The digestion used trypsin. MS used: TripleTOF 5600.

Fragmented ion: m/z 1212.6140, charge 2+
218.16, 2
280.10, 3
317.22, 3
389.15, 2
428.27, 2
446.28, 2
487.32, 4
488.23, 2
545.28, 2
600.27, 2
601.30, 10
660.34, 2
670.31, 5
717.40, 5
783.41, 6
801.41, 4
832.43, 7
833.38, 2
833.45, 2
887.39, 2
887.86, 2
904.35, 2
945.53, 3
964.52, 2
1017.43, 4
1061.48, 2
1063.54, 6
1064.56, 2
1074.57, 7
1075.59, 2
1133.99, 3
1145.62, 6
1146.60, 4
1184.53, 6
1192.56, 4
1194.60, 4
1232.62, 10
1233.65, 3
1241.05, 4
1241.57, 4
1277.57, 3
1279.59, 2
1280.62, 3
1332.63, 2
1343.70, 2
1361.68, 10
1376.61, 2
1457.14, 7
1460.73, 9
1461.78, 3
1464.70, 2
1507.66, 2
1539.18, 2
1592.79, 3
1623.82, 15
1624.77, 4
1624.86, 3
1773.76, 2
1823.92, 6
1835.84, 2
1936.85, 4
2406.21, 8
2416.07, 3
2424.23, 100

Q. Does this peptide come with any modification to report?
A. Yes, as follows: carbamidomethylation on C3.

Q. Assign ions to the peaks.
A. 317.22 = y3; 487.32 = y5; 717.40 = y7; 832.43 = y8; 945.53 = y9; 1074.57 = y10; 1145.62 = y11; 1232.62 = y12; 1361.68 = y13; 1460.73 = y14; 1623.82 = y15; 1823.92 = y17; 601.30 = b5; 801.41 = b7; 1063.54 = b9; 1592.79 = b14; 783.41 = b7-H2O; 1332.63 = b12-H2O; 2424.23 = precursor; 389.15 = internal-IC(+57.02)D

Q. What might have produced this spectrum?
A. VIC(+57.02)DISIYVESAEIDTEGLVAK [near certain]

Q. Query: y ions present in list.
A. y3, y5, y7, y8, y9, y10, y11, y12, y13, y14, y15 and y17.

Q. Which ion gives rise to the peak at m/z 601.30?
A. The ion observed at m/z 601.30 is b5. It represents the first 5 residues (VICDI), charge 1+.

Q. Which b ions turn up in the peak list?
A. b5, b7, b9 and b14.

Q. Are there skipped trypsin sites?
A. No missed cleavages.